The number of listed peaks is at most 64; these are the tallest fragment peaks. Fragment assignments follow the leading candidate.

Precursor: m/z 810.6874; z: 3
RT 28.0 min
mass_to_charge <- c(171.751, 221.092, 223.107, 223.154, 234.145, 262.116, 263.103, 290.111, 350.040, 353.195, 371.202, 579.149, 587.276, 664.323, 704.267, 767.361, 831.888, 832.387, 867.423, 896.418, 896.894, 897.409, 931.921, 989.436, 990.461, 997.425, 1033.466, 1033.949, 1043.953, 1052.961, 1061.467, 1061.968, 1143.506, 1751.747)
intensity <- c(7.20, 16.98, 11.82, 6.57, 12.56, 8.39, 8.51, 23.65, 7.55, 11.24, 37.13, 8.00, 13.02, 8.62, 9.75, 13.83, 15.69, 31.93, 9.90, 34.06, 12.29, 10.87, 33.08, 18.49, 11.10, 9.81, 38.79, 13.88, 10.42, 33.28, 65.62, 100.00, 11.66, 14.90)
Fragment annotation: int. YG at 221.092, y2 at 234.145, b3-H2O at 290.111, y3-H2O at 353.195, y3 at 371.202, y5 at 587.276, y12 2+ at 767.361, y13 2+ at 831.888, y13 2+ isotope at 832.387, y14 2+ at 896.418, y15 2+ at 931.921, y16 2+ at 989.436, y18-NH3 2+ at 1052.961, y18 2+ at 1061.467, y18 2+ isotope at 1061.968
Best candidate: GSYGSDAEEEEYRQQLSEHSK as its M+1 isotope
Match confidence: 90%
Modifications: none
Calculated mass: 2428.0415 Da
Intensity explained: 68%
Protein: Tight junction protein 2 (TJP2, Q9UDY2)
Protein positions: 1155-1175
Species: Homo sapiens
Observed mass: 2429.040 Da (M+1 peak)
Order not fixed by the main ion series: G1-Y3, G4-S5, E10-L16, S17-E18, S20-K21

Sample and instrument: Species sampled: Homo sapiens. Sample details: clinical group: rheumatoid arthritis; material: CD19+ B cells; treatment: tocilizumab; time: 4 months; method: LC-MS/MS Q Exactive. For digestion, trypsin was used. The technique used to fragment the peptides was HCD.